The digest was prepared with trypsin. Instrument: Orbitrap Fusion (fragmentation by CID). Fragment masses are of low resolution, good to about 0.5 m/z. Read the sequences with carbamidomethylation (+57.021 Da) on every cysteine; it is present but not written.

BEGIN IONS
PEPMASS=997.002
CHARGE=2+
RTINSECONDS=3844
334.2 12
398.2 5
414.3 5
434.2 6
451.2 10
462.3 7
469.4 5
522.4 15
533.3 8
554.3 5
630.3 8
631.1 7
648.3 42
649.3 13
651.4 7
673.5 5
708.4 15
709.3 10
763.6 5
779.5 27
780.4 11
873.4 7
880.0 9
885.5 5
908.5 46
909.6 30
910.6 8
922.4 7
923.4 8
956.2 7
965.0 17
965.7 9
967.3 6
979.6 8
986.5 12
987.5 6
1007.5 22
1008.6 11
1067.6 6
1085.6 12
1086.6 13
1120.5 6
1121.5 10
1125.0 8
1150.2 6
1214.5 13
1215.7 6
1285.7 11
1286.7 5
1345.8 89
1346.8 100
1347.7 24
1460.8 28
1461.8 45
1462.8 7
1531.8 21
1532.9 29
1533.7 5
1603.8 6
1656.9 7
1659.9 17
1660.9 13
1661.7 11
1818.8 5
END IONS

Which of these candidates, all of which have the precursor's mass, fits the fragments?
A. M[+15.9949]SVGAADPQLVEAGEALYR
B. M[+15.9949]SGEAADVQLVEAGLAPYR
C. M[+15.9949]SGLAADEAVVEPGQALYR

Choice A, M[+15.9949]SVGAADPQLVEAGEALYR. Count of matched b and y ions: 25 for A, 3 for B and 6 for C.

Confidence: 99%
Peak assignments:
  1345.8 y12
  908.5 y8
  648.3 b7
  909.6 y8 isotope
  1460.8 y13
  779.5 y7
  1007.5 y9
  1531.8 y14
  1659.9 y16
  708.4 y6
  522.4 y4
  649.3 b7 isotope
  1214.5 b12
  1660.9 y16 isotope
  986.5 b10
  334.2 b3
  1085.6 b11
  780.4 y7 isotope
  1008.6 y9 isotope
  1285.7 b13
  451.2 y3
  880.0 y17 2+
  533.3 b6
  630.3 b7-H2O
  651.4 y5
  873.4 b9
  462.3 b5
  1067.6 b11-H2O
  987.5 b10 isotope
  1215.7 b12 isotope
  1818.8 b18
  673.5 y12 2+
  1286.7 b13 isotope